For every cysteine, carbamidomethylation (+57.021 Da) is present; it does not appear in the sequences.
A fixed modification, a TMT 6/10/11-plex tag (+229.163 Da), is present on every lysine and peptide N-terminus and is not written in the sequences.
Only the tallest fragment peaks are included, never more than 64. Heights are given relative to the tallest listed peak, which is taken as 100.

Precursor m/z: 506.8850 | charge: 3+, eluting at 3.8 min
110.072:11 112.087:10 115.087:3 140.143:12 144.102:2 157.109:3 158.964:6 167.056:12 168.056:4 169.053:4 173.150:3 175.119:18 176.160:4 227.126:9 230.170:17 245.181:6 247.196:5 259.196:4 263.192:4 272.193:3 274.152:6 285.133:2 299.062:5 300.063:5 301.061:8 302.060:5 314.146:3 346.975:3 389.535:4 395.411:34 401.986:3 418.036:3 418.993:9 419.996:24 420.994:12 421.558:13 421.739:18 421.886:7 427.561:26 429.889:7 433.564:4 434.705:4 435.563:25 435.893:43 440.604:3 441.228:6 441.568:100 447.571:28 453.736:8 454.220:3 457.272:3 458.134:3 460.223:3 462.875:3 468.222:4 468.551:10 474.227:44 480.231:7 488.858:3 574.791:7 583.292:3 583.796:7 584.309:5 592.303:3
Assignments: y1 at 175.119; y4++ at 274.152; y1-H2O at 157.109; y7-H3PO4++ at 434.705; p-H3PO4+++ at 474.227; Imm-H at 110.072; Imm-R-NH3 at 112.087; whole tag at 230.170
Possible sequences:
1. S[+79.9663]RS[+79.9663]HDRSER, 65%
2. S[+79.9663]RSHDRS[+79.9663]ER, 20%
The fragments leave the site open.
Source protein: Luc7-like protein 3 (Luc7l3, Q5SUF2)
Protein positions: 333-341

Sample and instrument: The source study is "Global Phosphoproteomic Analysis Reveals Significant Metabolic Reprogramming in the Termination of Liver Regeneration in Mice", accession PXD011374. Sample organism: Mus musculus. Experimental condition: material: liver; extract: phosphopeptides (IMAC enrichment). Cleaved with trypsin. Precursors were fragmented using HCD; instrument: Q Exactive Plus.